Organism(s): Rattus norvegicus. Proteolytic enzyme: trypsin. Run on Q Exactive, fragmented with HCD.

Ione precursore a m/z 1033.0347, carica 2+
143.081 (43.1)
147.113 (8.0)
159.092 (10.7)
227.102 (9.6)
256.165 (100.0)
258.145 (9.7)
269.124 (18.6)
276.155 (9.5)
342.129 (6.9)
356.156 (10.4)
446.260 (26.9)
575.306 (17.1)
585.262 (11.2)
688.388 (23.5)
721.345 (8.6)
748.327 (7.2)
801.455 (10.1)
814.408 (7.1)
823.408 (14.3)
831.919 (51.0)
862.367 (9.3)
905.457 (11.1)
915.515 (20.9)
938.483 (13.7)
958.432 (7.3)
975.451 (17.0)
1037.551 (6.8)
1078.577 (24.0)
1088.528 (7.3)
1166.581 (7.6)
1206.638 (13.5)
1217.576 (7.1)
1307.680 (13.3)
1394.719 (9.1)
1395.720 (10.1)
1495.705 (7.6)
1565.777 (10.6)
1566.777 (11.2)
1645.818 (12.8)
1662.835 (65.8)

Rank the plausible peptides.
(+43.01)-VLFPGNSTQYNILEGLEK (85%)

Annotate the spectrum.
b2 (256.165), y15 (1662.835), y15 2+ (831.919), b1 (143.081), y4 (446.260), y9 (1078.577), y6 (688.388), y8 (915.515), internal-PGN (269.124), y5 (575.306), y15-NH3 2+ (823.408), y10 (1206.638), y11 (1307.680), y15-NH3 (1645.818), internal-PGNSTQ (585.262), y14 isotope (1566.777), y16 2+ (905.457), y14 (1565.777), internal-PGNS (356.156), y12 isotope (1395.720), y2-H2O (258.145), y2 (276.155), y12 (1394.719), y1 (147.113)

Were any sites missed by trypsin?
None.

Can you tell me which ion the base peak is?
That peak, m/z 256.165, is b2: the first 2 residues (VL), charge 1+.

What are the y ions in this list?
y1, y2, y4, y5, y6, y8, y9, y10, y11, y12, y14, y15 and y16.